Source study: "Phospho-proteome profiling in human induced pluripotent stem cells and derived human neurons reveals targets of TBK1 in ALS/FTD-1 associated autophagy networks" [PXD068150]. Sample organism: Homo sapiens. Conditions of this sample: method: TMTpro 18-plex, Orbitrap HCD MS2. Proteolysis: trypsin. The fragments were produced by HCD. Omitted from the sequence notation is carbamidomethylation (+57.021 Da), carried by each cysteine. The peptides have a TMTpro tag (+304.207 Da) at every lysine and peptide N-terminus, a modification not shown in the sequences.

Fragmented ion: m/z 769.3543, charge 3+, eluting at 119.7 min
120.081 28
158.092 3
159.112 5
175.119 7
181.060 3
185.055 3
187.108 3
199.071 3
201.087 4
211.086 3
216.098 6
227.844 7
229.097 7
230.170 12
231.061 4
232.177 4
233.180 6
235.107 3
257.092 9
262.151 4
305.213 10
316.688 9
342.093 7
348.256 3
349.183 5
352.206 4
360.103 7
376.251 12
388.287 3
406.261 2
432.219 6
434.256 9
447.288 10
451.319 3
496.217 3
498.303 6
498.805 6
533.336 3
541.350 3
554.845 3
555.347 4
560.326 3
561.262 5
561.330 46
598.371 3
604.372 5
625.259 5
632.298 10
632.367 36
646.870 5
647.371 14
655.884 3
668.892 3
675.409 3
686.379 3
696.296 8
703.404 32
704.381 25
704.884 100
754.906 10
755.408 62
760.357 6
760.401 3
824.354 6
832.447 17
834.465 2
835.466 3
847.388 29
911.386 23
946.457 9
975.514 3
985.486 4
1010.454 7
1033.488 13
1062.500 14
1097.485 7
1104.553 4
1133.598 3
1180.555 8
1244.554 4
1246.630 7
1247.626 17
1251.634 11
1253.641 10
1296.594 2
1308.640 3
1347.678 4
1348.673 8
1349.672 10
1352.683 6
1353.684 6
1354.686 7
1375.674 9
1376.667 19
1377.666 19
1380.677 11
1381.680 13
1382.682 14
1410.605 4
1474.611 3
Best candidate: AANAAEN[Deamidated]DFSVSQAEM[Oxidation]SSR
Estimated probability: 95%
PTMs: deamidation on N7 and oxidation on M16
Precursor error: -1.8 ppm
Share of listed intensity explained: 45%
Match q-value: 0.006
Organism: Homo sapiens
Residues whose order the peaks leave open: N7-D8
Assignments:
- immonium F, 120.081
- y1-NH3, 158.092
- y1, 175.119
- y2, 262.151
- whole tag, 305.213
- int. EN[Deamidated]D-H2O, 342.093
- a1, 348.256
- y3, 349.183
- int. EN[Deamidated]D, 360.103
- b1, 376.251
- y4-CH4SO, 432.219
- b2, 447.288
- y4, 496.217
- a3, 533.336
- y5-CH4SO, 561.262
- b3, 561.330
- a4, 604.372
- y5, 625.259
- y6-CH4SO, 632.298
- b4, 632.367
- a5, 675.409
- b5-NH3, 686.379
- y6, 696.296
- b5, 703.404
- y7-CH4SO, 760.357
- y7, 824.354
- b6, 832.447
- y8-CH4SO, 847.388
- y8, 911.386
- y9-CH4SO, 946.457
- y9, 1010.454
- y10-CH4SO, 1033.488
- b8, 1062.500
- y10, 1097.485
- y11-CH4SO, 1180.555
- y11, 1244.554
- b10, 1296.594
- b11-H2O, 1377.666
- y13-CH4SO, 1410.605
- y13, 1474.611